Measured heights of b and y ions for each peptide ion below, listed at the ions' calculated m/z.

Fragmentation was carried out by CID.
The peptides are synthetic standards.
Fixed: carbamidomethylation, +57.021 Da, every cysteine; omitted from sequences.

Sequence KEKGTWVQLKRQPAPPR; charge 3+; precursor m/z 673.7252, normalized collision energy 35
222.13 2 b4++
258.14 2 b2
369.22 3 y3
386.24 3 b3
411.24 2 y7++
475.29 2 y8++
531.83 2 y9++
537.31 7 y5
544.31 1 b5
595.86 8 y10++
645.39 10 y11++
665.37 3 y6
677.90 1 b11++
730.39 2 b6
738.43 20 y12++
741.93 4 b12++
788.96 18 y13++
790.46 5 b13++
817.47 100 y14++
825.98 4 b14++
829.46 1 b7
874.50 2 b15++
881.52 99 y15++
923.03 1 b16++
946.04 95 y16++

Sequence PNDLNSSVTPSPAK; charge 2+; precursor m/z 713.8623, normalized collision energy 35
212.10 6 b2
315.20 26 y3
327.13 42 b3
402.23 7 y4
440.21 26 b4
499.29 81 y5
554.26 18 b5
600.34 85 y6
608.31 2 y12++
641.29 9 b6
665.34 5 y13++
699.40 26 y7
728.32 2 b7
786.44 47 y8
827.39 10 b8
873.47 69 y9
928.44 18 b9
987.51 100 y10
1025.49 2 b10
1100.59 28 y11
1112.52 11 b11
1215.62 38 y12
1280.61 6 b13
1329.66 10 y13

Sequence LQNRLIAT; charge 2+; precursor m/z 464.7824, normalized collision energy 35
191.10 31 y2
242.15 14 b2
304.19 3 y3
313.19 3 b5++
356.19 22 b3
369.73 17 b6++
405.25 100 b7++
408.24 6 y7++
512.29 6 b4
625.38 17 b5
687.41 25 y6
738.46 100 b6
809.50 39 b7

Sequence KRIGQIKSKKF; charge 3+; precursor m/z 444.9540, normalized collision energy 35
166.09 11 y1
285.20 3 b2
292.19 3 b5++
294.18 14 y2
319.21 4 y5++
348.73 7 b6++
375.75 7 y6++
412.78 16 b7++
439.78 100 y7++
455.31 1 b4
456.29 1 b8++
509.31 12 y4
520.34 52 b9++
583.37 8 b5
584.39 56 b10++
602.88 4 y10++
637.40 10 y5
696.45 8 b6
824.55 4 b7

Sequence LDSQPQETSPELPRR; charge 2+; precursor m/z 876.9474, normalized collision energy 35
541.26 4 b5
655.35 7 y11++
762.89 100 y13++
767.45 2 y6
854.48 3 y7
955.53 3 y8
1578.78 1 b14

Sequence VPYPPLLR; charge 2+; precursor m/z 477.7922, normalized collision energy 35
197.13 10 b2
249.67 2 y4++
298.20 22 y5++
360.19 16 b3
379.73 28 y6++
428.26 100 y7++
457.24 1 b4
498.34 17 y4
595.39 65 y5
758.46 27 y6
855.51 4 y7

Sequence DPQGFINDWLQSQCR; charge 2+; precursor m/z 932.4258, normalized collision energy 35
335.15 7 y2
341.15 3 b3
398.17 6 b4
463.21 8 y3
545.24 33 b5
546.75 2 y8++
550.24 64 y4
658.32 41 b6
660.31 7 y10++
678.30 73 y5
733.85 2 y11++
762.36 5 y12++
772.36 21 b7
791.38 43 y6
826.39 33 y13++
874.91 32 y14++
887.39 35 b8
977.46 46 y7
1073.47 24 b9
1092.49 40 y8
1186.55 42 b10
1206.53 100 y9
1314.61 47 b11
1319.62 54 y10
1401.64 8 b12
1466.68 15 y11
1523.71 38 y12
1529.70 8 b13
1651.76 3 y13
1689.73 6 b14